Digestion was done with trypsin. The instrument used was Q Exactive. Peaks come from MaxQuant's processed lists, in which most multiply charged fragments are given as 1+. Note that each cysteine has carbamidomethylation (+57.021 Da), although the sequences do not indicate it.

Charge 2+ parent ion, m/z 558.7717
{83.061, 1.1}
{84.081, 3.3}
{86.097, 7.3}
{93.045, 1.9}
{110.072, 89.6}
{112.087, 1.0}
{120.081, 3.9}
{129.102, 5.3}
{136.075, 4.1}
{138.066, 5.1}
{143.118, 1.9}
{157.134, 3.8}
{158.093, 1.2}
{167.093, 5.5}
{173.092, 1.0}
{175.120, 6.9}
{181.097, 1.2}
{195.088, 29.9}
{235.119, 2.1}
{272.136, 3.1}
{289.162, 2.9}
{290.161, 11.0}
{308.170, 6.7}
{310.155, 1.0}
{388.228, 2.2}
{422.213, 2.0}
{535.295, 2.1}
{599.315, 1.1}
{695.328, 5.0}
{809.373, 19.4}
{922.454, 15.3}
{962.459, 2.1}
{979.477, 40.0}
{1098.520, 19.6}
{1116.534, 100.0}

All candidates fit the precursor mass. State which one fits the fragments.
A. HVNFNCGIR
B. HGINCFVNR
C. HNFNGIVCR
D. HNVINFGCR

B fits best. Counting the matched b and y ions gives 3 for A, 11 for B, 2 for C and 2 for D.

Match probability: 99%
Peak assignments: imm. L/I (86.097); imm. H (110.072); imm. R-NH3 (112.087); imm. F (120.081); y(1)-NH3 (158.093); a(2) (167.093); y(1) (175.120); b(2) (195.088); y(2)-NH3 (272.136); y(2) (289.162); b(3)-H2O (290.161); b(3) (308.170); y(3) (388.228); b(4) (422.213); y(4) (535.295); y(5) (695.328); y(6) (809.373); y(7) (922.454); y(8)-NH3 (962.459); y(8) (979.477); p (1116.534)